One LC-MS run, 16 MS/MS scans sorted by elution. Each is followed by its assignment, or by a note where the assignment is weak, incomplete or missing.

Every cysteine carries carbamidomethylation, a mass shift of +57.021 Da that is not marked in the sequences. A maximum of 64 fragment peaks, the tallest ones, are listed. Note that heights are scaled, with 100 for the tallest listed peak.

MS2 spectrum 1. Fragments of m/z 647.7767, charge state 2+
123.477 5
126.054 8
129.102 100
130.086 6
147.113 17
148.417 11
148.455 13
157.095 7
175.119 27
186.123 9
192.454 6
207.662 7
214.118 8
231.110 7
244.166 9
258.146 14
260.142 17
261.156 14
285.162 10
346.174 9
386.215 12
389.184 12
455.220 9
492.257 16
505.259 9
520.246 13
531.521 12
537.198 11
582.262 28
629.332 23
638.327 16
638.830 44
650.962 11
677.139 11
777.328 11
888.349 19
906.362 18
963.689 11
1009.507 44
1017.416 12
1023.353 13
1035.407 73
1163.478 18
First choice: MKEEQDEEEK - high, 99%
Modifications: none
Calculated mass: 1293.5395 Da
Matched intensity: 44%
Bonds covered: 5 of 9
Order not shown by the fragments: Q5-E9
Matched peaks: 129.102 is y1-18; 1035.407 is y8; 582.262 is y9^2; 888.349 is y7-18; 906.362 is y7; 147.113 is y1; 260.142 is b2; 258.146 is y2-18; 1017.416 is y8-18; 389.184 is b3; 777.328 is y6; 130.086 is y1-17

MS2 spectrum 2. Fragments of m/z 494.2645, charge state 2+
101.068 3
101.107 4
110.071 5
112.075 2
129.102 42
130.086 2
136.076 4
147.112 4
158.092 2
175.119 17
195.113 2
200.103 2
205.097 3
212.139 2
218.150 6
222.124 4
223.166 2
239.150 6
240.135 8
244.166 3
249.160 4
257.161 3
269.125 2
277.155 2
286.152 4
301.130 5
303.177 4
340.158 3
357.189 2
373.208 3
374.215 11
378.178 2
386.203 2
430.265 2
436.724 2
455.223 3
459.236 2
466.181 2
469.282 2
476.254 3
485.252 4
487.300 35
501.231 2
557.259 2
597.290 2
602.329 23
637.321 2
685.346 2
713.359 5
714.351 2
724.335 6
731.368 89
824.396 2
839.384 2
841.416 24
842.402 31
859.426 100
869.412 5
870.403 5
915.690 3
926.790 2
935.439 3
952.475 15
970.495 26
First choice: KQEDLAQR - high, 99%
Modifications: none
Calculated mass: 986.5145 Da
Matched intensity: 65%
Bonds covered: 7 of 7
Order not shown by the fragments: none
Matched peaks: 859.426 is y7; 731.368 is y6; 487.300 is y4; 842.402 is y7-17; 841.416 is y7-18; 602.329 is y5; 175.119 is y1; 374.215 is y3; 240.135 is b2-17; 239.150 is b2-18; 713.359 is y6-18; 286.152 is y2-17; 101.107 is a1; 303.177 is y2; 257.161 is b2; 158.092 is y1-17; 357.189 is y3-17; 597.290 is b5-17; 685.346 is b6; 200.103 is AQ internal; 501.231 is b4; 386.203 is b3

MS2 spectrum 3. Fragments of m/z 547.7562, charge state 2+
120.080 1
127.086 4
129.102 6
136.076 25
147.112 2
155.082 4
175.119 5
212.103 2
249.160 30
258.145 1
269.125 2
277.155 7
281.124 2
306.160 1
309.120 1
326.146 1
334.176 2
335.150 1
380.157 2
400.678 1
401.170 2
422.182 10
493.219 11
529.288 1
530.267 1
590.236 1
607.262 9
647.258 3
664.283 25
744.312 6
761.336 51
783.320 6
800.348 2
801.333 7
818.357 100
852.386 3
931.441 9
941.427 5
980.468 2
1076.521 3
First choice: YLGPGNASCR - high, 99%
Modifications: only the fixed ones
Calculated mass: 1093.4975 Da
Matched intensity: 89%
Bonds covered: 9 of 9
Order not shown by the fragments: none
Matched peaks: 818.357 is y8; 761.336 is y7; 249.160 is a2; 136.076 is Imm-Y; 664.283 is y6; 493.219 is y4; 422.182 is y3; 607.262 is y5; 931.441 is y9; 277.155 is b2; 801.333 is y8-17; 744.312 is y7-17; 175.119 is y1; 155.082 is GP internal; 127.086 is GP-28 internal; 647.258 is y6-17; 401.170 is y8-17^2; 800.348 is y8-18; 334.176 is b3; 269.125 is PGN internal; 212.103 is GPG internal; 400.678 is y8-18^2; 335.150 is y2; 326.146 is GPGN internal; 590.236 is y5-17

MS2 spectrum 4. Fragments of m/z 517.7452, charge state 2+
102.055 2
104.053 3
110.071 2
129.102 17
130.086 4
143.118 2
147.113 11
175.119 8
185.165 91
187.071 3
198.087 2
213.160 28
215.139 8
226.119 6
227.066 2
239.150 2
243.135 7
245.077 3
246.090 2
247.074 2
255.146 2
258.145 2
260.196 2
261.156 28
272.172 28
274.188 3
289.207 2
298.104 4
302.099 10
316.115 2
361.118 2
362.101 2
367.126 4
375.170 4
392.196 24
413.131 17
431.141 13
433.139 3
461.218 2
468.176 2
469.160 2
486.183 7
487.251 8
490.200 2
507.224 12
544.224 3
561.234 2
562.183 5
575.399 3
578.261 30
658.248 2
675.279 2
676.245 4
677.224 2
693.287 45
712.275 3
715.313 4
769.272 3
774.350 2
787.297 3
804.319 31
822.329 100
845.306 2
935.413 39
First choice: VLEDADMNK - high, 99%
Modifications: none
Calculated mass: 1033.4750 Da
Matched intensity: 79%
Bonds covered: 8 of 8
Order not shown by the fragments: none
Matched peaks: 822.329 is y7; 185.165 is a2; 693.287 is y6; 935.413 is y8; 804.319 is y7-18; 578.261 is y5; 213.160 is b2; 261.156 is y2; 392.196 is y3; 129.102 is y1-18; 431.141 is EDAD internal; 507.224 is y4; 147.113 is y1; 302.099 is DAD internal; 215.139 is LE-28 internal; 243.135 is LE internal; 130.086 is y1-17; 375.170 is y3-17; 298.104 is EDA-18 internal; 104.053 is Imm-M; 433.139 is DADM internal; 245.077 is ED internal; 187.071 is DA internal; 247.074 is DM internal; 246.090 is MN internal; 102.055 is Imm-E; 490.200 is y4-17; 561.234 is y5-17; 316.115 is EDA internal; 675.279 is y6-18; 361.118 is DMN internal; 227.066 is ED-18 internal

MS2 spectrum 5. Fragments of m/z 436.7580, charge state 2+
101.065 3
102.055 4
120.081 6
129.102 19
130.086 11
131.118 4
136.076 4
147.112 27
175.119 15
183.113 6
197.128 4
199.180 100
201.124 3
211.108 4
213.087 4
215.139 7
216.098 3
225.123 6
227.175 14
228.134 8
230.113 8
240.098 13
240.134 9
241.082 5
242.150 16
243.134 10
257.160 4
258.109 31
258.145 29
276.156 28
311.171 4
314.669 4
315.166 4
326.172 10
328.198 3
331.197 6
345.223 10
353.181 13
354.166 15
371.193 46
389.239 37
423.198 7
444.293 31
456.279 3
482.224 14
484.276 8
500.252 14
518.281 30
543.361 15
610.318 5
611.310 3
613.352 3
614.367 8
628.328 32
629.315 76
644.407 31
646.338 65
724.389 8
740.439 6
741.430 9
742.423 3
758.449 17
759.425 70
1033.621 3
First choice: LLQEIEK - high, 98%
Modifications: none
Calculated mass: 871.5015 Da
Matched intensity: 69%
Bonds covered: 6 of 6
Order not shown by the fragments: none
Matched peaks: 199.180 is a2; 629.315 is y5-17; 759.425 is y6; 646.338 is y5; 371.193 is LQE internal; 389.239 is y3; 628.328 is y5-18; 258.109 is QE internal; 518.281 is y4; 258.145 is y2-18; 276.156 is y2; 147.112 is y1; 129.102 is y1-18; 242.150 is LQ internal; 227.175 is b2; 240.098 is QE-18 internal; 353.181 is LQE-18 internal; 130.086 is y1-17; 243.134 is EI internal; 484.276 is b4; 230.113 is QE-28 internal; 215.139 is EI-28 internal; 225.123 is EI-18 internal; 102.055 is Imm-E; 314.669 is y5-18^2; 456.279 is a4
Likely interfering peptide: INTVVAVR [z=2] - 175.119 is y1; 228.134 is b2; 345.223 is y3; 444.293 is y4; 543.361 is y5; 644.407 is y6; 758.449 is y7

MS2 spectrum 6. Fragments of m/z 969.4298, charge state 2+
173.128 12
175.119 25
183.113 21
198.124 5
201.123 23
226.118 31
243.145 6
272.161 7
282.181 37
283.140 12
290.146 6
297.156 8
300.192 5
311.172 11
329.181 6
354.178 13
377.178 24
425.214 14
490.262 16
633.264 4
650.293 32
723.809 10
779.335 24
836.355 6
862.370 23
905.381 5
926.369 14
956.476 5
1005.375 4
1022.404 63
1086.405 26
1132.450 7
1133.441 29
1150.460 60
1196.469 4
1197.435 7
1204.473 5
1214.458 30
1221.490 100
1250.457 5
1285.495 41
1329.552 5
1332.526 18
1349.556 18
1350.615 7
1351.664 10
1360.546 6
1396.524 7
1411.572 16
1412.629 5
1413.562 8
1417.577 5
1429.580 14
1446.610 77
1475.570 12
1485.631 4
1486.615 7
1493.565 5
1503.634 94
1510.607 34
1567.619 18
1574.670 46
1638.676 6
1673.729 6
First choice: VTVAGPQAQCM(+15.99)ECLSDR - high, 99%
Modifications: oxidation on M11
Calculated mass: 1936.8441 Da
Matched intensity: 74%
Bonds covered: 15 of 16
Order not shown by the fragments: V1-T2
Matched peaks: 1503.634 is y13-64; 1446.610 is y12-64; 1022.404 is y8-64; 1150.460 is y9-64; 1574.670 is y14-64; 1285.495 is y10; 282.181 is b3-18; 1510.607 is y12; 650.293 is y5; 226.118 is AGP internal; 1214.458 is y9; 1086.405 is y8; 175.119 is y1; 779.335 is y6; 377.178 is y3; 201.123 is b2; 862.370 is y7-64; 183.113 is b2-18; 1567.619 is y13; 1349.556 is y11-64; 490.262 is y4; 926.369 is y7; 425.214 is PQAQ internal; 354.178 is AGPQ internal; 173.128 is a2; 283.140 is GPQ internal; 1413.562 is y11; 297.156 is PQA internal; 1396.524 is y11-17; 1197.435 is y9-17; 272.161 is TVA internal; 1673.729 is y15-64; 329.181 is TVAG internal; 290.146 is y2; 1638.676 is y14; 300.192 is b3; 633.264 is y5-17

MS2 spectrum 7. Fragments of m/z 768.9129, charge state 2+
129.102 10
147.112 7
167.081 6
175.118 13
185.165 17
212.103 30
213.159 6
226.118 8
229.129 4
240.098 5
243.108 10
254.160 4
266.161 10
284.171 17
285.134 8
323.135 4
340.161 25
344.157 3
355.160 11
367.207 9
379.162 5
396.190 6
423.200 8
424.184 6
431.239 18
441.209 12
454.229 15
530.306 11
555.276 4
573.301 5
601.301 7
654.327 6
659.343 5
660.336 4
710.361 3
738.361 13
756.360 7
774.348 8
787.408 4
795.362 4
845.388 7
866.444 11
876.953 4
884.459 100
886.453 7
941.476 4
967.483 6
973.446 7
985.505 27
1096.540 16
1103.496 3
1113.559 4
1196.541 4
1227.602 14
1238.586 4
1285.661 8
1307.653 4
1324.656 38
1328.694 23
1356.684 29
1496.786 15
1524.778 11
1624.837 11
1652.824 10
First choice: IVPNQTPQEVFHK - high, 99%
Modifications: none
Calculated mass: 1535.8096 Da
Matched intensity: 61%
Bonds covered: 11 of 12
Order not shown by the fragments: I1-V2
Matched peaks: 884.459 is y7; 1324.656 is y11; 212.103 is PN internal; 985.505 is y8; 340.161 is PNQ internal; 431.239 is y3; 185.165 is a2; 284.171 is y2; 1096.540 is y9-17; 454.229 is PQEV internal; 1227.602 is y10; 441.209 is PNQT internal; 355.160 is PQE internal; 530.306 is y4; 866.444 is y7-18; 266.161 is y2-18; 243.108 is NQ internal; 129.102 is y1-18; 285.134 is FH internal; 226.118 is PQ internal; 147.112 is y1; 213.159 is b2; 654.327 is y11-17^2; 659.343 is y5; 1113.559 is y9; 787.408 is y6; 344.157 is NQT internal

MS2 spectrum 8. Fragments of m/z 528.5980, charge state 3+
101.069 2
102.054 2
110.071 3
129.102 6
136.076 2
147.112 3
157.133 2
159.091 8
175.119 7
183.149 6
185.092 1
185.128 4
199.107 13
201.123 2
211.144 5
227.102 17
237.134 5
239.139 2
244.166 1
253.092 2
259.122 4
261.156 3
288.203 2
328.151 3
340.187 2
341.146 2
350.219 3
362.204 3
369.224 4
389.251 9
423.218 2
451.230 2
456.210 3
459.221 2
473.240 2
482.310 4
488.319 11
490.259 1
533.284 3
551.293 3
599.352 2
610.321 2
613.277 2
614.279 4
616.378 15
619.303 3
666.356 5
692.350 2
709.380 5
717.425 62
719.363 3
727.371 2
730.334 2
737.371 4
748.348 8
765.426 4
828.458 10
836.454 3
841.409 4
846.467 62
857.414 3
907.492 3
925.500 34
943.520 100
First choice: VHINSWVEEQTNK - fairly high, 90%
Modifications: none
Calculated mass: 1582.7740 Da
Matched intensity: 14%
Bonds covered: 10 of 12
Order not shown by the fragments: V1-H2, N4-S5
Matched peaks: 748.348 is y6; 159.091 is Imm-W; 129.102 is y1-18; 237.134 is b2; 709.380 is a6; 737.371 is b6; 619.303 is y5; 350.219 is b3; 261.156 is y2; 551.293 is b5; 110.071 is Imm-H; 362.204 is y3; 533.284 is b5-18; 147.112 is y1; 719.363 is b6-18; 102.054 is Imm-E; 473.240 is y4-17; 730.334 is y6-18; 490.259 is y4
Likely interfering peptide: LPETQVTLR [z=2] - 175.119 is y1; 211.144 is b2; 288.203 is y2; 340.187 is b3; 389.251 is y3; 488.319 is y4; 616.378 is y5; 717.425 is y6; 846.467 is y7; 943.520 is y8

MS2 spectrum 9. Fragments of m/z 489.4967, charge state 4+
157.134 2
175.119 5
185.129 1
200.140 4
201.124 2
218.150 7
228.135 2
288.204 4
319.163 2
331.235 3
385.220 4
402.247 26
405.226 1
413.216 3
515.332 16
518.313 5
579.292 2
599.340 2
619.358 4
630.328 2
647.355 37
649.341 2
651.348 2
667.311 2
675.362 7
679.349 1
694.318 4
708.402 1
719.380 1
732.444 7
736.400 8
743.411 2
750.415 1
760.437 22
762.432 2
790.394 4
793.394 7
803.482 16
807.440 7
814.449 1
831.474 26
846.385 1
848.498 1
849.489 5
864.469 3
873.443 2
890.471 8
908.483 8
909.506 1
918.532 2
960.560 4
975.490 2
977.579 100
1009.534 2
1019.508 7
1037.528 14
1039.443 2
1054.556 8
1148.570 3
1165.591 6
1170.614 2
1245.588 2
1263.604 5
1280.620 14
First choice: KLELDHATEQDCINIR - high, 99%
Modifications: only the fixed ones
Calculated mass: 1953.9578 Da
Matched intensity: 33%
Bonds covered: 11 of 15
Order not shown by the fragments: K1-D5
Matched peaks: 402.247 is y3; 515.332 is y4; 1280.620 is b11; 1037.528 is b9; 736.400 is b6; 890.471 is b8-18; 908.483 is b8; 1019.508 is b9-18; 807.440 is b7; 675.362 is y5; 1165.591 is b10; 1263.604 is b11-17; 175.119 is y1; 385.220 is y3-17; 790.394 is y6; 288.204 is y2; 1148.570 is b10-17; 599.340 is b5; 1009.534 is a9; 719.380 is b6-17; 708.402 is a6

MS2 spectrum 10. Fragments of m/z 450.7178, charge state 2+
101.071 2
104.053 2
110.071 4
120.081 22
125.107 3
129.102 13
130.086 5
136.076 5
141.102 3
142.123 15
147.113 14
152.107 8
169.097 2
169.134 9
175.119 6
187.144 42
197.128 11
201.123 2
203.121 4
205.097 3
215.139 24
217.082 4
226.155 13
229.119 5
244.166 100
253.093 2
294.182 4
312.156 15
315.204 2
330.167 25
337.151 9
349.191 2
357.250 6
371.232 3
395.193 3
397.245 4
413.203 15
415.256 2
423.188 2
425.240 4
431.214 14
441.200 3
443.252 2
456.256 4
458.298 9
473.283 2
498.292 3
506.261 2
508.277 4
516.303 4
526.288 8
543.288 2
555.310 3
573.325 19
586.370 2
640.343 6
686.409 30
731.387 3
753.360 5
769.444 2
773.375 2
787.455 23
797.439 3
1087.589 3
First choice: FGAFEAMK - fairly high, 90%
Modifications: none
Calculated mass: 899.4211 Da
Matched intensity: 11%
Bonds covered: 4 of 7
Order not shown by the fragments: A3-E5, A6-M7
Matched peaks: 120.081 is Imm-F; 147.113 is y1; 129.102 is y1-18; 753.360 is y7; 130.086 is y1-17; 205.097 is b2; 104.053 is Imm-M; 349.191 is y3
Likely interfering peptide: LTLDTIPK [z=2] - 215.139 is b2; 244.166 is y2; 357.250 is y3; 443.252 is b4; 458.298 is y4; 573.325 is y5; 686.409 is y6; 787.455 is y7

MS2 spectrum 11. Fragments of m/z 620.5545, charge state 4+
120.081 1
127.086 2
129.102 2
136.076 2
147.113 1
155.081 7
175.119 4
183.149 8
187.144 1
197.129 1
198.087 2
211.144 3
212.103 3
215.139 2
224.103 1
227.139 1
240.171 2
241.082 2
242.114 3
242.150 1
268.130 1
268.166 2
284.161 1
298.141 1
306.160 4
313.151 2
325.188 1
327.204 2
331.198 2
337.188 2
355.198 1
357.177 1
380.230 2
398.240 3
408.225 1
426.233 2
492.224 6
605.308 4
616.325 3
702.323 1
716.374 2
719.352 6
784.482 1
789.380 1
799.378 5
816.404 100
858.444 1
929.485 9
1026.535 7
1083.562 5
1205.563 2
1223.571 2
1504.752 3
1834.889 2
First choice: (+42.01)-SEIPIM(+15.99)VM(+15.99)PWHRPDPCKPSK - low, 60%
Matched peaks: 816.404 is b13-17^2; 183.149 is IP-28 internal; 211.144 is IP internal; 1504.752 is y12; 716.374 is y6; 241.082 is b2-18; 331.198 is y3; 129.102 is y1-18; 789.380 is PWHRPD internal; 147.113 is y1
Likely interfering peptide: ASGPLPNLGEMR [z=2] - 175.119 is y1; 306.160 is y2; 313.151 is b4; 426.233 is b5; 492.224 is y4; 605.308 is y5; 719.352 is y6; 929.485 is y8; 1026.535 is y9; 1083.562 is y10

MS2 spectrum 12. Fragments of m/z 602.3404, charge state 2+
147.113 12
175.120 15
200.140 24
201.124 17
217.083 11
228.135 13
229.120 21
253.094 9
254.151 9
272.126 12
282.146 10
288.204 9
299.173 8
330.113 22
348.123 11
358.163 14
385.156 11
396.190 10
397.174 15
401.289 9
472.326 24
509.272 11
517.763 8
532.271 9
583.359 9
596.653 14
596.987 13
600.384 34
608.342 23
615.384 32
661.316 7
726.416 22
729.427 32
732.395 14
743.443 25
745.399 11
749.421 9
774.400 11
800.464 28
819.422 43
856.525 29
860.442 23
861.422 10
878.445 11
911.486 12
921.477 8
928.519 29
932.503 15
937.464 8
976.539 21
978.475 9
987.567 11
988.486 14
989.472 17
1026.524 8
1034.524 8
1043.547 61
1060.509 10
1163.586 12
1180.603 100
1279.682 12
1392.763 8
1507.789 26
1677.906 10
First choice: NIVQFEIVNK - fairly high, 90%
Modifications: none
Calculated mass: 1202.6659 Da
Matched intensity: 10%
Bonds covered: 3 of 9
Order not shown by the fragments: N1-I2, V3-Q4, F5-N9
Matched peaks: 200.140 is a2; 860.442 is y7-17; 976.539 is y8; 732.395 is y6-17; 228.135 is b2; 147.113 is y1; 749.421 is y6
Likely interfering peptide: QGIDLVHDQAEQAILR [z=3] - 175.120 is y1; 288.204 is y2; 299.173 is b3; 401.289 is y3; 472.326 is y4; 600.384 is y5; 729.427 is y6; 800.464 is y7; 928.519 is y8; 1043.547 is y9; 1180.603 is y10; 1279.682 is y11; 1392.763 is y12; 1507.789 is y13

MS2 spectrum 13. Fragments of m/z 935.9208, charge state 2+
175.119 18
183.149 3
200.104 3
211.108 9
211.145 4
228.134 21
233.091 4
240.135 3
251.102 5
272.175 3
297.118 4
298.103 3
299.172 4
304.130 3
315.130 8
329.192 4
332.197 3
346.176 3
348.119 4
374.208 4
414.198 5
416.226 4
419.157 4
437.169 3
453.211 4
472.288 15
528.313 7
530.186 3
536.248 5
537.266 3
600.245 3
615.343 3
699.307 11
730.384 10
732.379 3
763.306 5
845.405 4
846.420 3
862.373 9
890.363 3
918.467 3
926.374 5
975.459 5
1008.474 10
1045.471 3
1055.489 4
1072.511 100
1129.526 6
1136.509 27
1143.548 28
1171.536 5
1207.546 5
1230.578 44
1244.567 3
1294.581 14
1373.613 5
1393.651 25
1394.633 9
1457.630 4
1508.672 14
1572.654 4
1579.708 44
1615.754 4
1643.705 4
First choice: VQADYSAPLYYM(+15.99)YDR - high, 99%
Modifications: oxidation on M12
Calculated mass: 1869.8244 Da
Matched intensity: 73%
Bonds covered: 11 of 14
Order not shown by the fragments: V1-Q2, P8-L9, Y13-D14
Matched peaks: 1072.511 is y8-64; 1579.708 is y13-64; 1230.578 is y10-64; 1143.548 is y9-64; 1136.509 is y8; 1393.651 is y11-64; 228.134 is b2; 175.119 is y1; 1294.581 is y10; 1508.672 is y12-64; 699.307 is y5-64; 211.108 is b2-17; 862.373 is y6-64; 315.130 is QAD internal; 763.306 is y5; 975.459 is y7-64; 1207.546 is y9; 926.374 is y6; 414.198 is b4; 536.248 is y4-64; 299.172 is b3; 374.208 is PLY internal; 1457.630 is y11; 1643.705 is y13; 1572.654 is y12; 453.211 is y3; 437.169 is ADYS internal; 600.245 is y4

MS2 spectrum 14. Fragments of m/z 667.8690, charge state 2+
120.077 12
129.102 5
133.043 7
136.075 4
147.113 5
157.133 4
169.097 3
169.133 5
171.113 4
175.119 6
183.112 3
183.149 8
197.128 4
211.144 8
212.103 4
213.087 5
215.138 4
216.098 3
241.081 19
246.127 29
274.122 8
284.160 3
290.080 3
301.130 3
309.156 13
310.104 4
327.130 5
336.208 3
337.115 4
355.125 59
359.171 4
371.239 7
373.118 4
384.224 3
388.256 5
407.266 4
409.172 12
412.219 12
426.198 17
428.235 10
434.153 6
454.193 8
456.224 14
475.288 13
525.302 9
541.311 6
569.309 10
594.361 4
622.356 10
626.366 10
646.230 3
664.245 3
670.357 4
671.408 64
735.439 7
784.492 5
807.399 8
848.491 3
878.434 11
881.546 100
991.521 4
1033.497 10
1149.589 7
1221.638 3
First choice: (-17.03)-QENVPLPVSGAIK - high, 99%
Modifications: cyclisation to pyroglutamate on the N-terminus
Calculated mass: 1333.7242 Da
Matched intensity: 58%
Bonds covered: 8 of 12
Order not shown by the fragments: Q1-E2, P7-V8, G10-I12
Matched peaks: 881.546 is y9; 671.408 is y7; 355.125 is b3; 241.081 is b2; 426.198 is a4; 475.288 is y5; 412.219 is PVSGA internal; 525.302 is PVSGAI internal; 454.193 is b4; 211.144 is PL internal; 183.149 is PL-28 internal; 327.130 is a3; 388.256 is y4; 169.133 is VP-28 internal; 129.102 is y1-18; 784.492 is y8; 213.087 is a2; 147.113 is y1; 407.266 is VPLP internal; 337.115 is b3-18; 197.128 is VP internal; 336.208 is y7^2; 284.160 is PVS internal; 216.098 is SGA internal

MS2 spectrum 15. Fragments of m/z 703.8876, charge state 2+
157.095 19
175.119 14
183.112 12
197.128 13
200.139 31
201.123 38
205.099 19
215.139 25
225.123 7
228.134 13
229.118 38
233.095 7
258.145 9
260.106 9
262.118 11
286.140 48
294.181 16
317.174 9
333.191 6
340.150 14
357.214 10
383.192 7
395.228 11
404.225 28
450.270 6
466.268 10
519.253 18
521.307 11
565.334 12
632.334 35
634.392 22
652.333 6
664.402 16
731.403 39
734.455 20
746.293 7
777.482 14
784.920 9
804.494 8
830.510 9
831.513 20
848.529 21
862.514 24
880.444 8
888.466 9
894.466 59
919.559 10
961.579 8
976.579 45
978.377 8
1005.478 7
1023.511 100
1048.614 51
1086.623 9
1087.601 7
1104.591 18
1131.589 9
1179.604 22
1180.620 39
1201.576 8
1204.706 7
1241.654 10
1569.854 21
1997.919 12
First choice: NISFDPVFINLK - fairly high, 90%
Modifications: none
Calculated mass: 1405.7606 Da
Matched intensity: 7%
Bonds covered: 3 of 11
Order not shown by the fragments: N1-I2, S3-D5, P6-V7, F8-K12
Matched peaks: 200.139 is a2; 634.392 is y5; 228.134 is b2; 357.214 is y3-17; 830.510 is y7

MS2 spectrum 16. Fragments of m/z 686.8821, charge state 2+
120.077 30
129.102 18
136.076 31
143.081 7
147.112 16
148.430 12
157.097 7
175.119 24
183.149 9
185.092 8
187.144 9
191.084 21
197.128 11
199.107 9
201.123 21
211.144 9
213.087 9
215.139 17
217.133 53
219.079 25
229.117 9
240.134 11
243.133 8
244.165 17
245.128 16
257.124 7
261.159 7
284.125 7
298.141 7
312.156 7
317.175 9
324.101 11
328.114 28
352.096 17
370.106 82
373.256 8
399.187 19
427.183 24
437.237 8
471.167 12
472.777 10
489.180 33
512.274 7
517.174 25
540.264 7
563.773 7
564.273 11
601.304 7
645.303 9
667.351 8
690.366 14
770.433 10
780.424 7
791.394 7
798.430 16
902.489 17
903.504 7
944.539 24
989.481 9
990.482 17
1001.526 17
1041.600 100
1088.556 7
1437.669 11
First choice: SMLPPELFTLPK - fairly high, 90%
Modifications: none
Calculated mass: 1371.7472 Da
Matched intensity: 23%
Bonds covered: 5 of 11
Order not shown by the fragments: S1-M2, P5-L10
Matched peaks: 1041.600 is y9; 219.079 is b2; 944.539 is y8; 191.084 is a2; 129.102 is y1-18; 244.165 is y2; 147.112 is y1; 472.777 is y8^2; 437.237 is LPPE internal

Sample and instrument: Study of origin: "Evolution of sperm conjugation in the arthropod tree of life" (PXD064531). Sample details: organism: Cuerna striata; material: spermatostyles (pooled from several males); extract: SDS-PAGE gel slice, in-gel tryptic digest; fraction: gel slice 2. Digestion enzyme: trypsin. What were the spectra measured on? Orbitrap Fusion Lumos.